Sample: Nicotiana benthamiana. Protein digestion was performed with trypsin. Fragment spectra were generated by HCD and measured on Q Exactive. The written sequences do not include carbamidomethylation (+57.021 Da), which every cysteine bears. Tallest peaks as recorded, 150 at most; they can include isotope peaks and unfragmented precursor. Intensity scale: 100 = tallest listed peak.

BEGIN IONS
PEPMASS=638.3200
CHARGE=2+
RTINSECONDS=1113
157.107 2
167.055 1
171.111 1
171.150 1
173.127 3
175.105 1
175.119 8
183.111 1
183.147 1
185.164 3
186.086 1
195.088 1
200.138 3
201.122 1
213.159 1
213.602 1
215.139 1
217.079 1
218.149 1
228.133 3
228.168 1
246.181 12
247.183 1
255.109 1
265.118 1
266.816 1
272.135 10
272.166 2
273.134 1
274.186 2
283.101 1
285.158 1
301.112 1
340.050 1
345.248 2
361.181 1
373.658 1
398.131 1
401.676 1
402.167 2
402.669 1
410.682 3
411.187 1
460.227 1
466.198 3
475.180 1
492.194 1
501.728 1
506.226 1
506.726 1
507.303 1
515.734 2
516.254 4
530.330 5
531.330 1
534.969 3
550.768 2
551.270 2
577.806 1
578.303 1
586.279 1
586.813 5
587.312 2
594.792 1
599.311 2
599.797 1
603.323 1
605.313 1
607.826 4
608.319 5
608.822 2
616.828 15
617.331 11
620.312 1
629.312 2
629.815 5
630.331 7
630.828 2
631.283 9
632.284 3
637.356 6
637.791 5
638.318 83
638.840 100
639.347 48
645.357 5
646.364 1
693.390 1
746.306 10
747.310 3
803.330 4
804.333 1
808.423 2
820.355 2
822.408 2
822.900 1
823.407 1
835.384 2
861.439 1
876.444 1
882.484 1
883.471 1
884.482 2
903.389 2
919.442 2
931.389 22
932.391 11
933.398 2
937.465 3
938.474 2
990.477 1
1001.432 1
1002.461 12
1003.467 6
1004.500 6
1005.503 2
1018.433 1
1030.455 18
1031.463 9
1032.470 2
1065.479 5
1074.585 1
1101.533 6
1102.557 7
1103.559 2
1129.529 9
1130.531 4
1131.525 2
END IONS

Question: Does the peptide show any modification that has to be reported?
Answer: Modifications to report: none.

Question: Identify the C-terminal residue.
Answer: That is lysine (K).

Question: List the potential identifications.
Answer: RDPFDDGQVVK
Probability correct: 0.99

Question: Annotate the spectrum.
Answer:
mz,ion
638.318,parent²⁺
931.389,b8
1030.455,b9
1002.461,a9
246.181,y2
932.391,b8+i
746.306,b6
272.135,b2
631.283,b5
1031.463,b9+i
1129.529,b10
1004.500,y9
1101.533,y10-H2O
1003.467,a9+i
530.330,y5
645.357,y6
1130.531,b10+i
516.254,b4
803.330,b7
228.133,QV internal
632.284,b5+i
747.310,b6+i
200.138,QV-CO internal
466.198,b8²⁺
1005.503,y9+i
933.398,b8+2i
345.248,y3
903.389,a8
1131.525,b10+2i
402.167,b7²⁺
629.312,parent-H2O²⁺
1032.470,b9+2i
515.734,b9²⁺
186.086,GQ internal
402.669,b7²⁺+i
247.183,y2+i
301.112,DGQ internal
255.109,b2-NH3
228.168,y2-H2O
373.658,b6²⁺
531.330,y5+i
475.180,DPFD internal
804.333,b7+i
646.364,y6+i
506.726,b9-H2O²⁺
285.158,GQV internal

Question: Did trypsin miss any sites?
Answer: n = 1; after R1.